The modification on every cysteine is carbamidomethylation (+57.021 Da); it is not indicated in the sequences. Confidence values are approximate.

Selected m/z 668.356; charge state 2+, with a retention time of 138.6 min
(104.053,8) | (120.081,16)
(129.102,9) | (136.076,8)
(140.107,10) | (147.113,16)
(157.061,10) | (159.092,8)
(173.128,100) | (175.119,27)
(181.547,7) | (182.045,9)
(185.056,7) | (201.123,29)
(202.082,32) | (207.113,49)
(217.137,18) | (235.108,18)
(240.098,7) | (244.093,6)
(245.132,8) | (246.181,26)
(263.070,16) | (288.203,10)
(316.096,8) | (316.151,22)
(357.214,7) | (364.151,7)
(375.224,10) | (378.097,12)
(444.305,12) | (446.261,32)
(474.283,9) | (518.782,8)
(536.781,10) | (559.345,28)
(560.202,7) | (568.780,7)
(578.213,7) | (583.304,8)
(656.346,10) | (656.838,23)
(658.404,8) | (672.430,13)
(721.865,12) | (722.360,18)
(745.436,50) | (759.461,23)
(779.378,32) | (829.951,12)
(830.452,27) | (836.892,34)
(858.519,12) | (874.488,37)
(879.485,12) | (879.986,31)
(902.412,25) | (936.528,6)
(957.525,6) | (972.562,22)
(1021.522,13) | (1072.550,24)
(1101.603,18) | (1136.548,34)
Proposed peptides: {"SFENISK[+56.0262]WLR": "fairly high"}
Modified residues: propionylation on K7 | Backbone bonds with an ion: 8 of 9 | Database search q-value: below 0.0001
Fragment ions: 120.081 (immonium F) | 159.092 (immonium W) | 175.119 (y1) | 207.113 (a2) | 235.108 (b2) | 288.203 (y2) | 364.151 (b3) | 474.283 (y3) | 658.404 (y4) | 745.436 (y5) | 858.519 (y6) | 972.562 (y7) | 1101.603 (y8)

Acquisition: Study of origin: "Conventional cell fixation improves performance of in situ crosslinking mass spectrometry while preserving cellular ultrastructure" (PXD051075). The study covers Escherichia coli and Homo sapiens. Sample details: strain: A549; material: cells; treatment: 4% formaldehyde fixation; dose: 1 mM labeling reagent; time: 30 min labeling; medium: Ham's F-12K with 10% FBS. The digest was prepared with trypsin. Fragmentation: HCD; instrument: Orbitrap Eclipse.